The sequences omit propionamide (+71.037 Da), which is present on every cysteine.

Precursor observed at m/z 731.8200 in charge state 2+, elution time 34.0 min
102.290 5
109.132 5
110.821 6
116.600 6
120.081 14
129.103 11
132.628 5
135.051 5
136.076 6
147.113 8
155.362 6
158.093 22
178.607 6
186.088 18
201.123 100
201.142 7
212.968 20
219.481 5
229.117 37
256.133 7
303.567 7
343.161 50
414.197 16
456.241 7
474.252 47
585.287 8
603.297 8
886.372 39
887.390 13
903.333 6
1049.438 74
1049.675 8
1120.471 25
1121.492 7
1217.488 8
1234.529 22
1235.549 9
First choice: DINAYN[-17.0265]GEEPTEK (prob. 70%); alternatively other (prob. 30%)
Fragment matches: 147.11 (y1), 474.25 (y4), 603.30 (y5), 886.37 (y8), 1049.44 (y9), 1120.47 (y10), 1234.53 (y11), 229.12 (b2), 343.16 (b3), 414.20 (b4), 129.10 (y1-H2O), 456.24 (y4-H2O), 585.29 (y5-H2O), 1217.49 (y11-NH3), 201.12 (a2), 158.09 (NA-CO internal), 186.09 (NA internal), 136.08 (Y immonium)

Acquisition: Organism of origin: Bos taurus. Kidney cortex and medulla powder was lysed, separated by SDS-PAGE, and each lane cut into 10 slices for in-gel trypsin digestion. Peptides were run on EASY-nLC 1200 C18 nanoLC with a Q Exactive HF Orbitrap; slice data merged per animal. The proteins had been digested by trypsin. Tandem mass spectra were obtained on Q Exactive HF.